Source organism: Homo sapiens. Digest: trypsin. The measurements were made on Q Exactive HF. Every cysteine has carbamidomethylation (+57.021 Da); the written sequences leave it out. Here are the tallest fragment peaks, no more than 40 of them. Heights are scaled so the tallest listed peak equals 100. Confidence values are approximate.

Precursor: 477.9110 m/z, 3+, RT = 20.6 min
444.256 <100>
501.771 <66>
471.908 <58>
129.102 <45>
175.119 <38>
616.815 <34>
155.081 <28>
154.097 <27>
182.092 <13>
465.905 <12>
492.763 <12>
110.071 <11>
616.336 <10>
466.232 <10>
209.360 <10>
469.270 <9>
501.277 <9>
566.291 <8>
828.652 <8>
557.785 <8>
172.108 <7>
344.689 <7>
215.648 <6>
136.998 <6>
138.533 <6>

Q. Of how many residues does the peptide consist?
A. 12 residues in total.

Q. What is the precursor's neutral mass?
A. 1430.711 Da, from (m/z − 1.00728) × 3.

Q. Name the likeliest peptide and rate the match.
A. QATEN[+0.9840]AKEEVRR
Confidence: 99%

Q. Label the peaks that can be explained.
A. y1 (175.119), y3 2+ (215.648), y5 2+ (344.689), y7 2+ (444.256), y8 2+ (501.771), y9 2+ (566.291), y10 2+ (616.815), y8-H2O 2+ (492.763), b2-H2O (182.092), a2 (172.108), precursor-H2O 3+ (471.908)

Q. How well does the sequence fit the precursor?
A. Compared with the calculated m/z (477.9111), the error amounts to -0.1 ppm.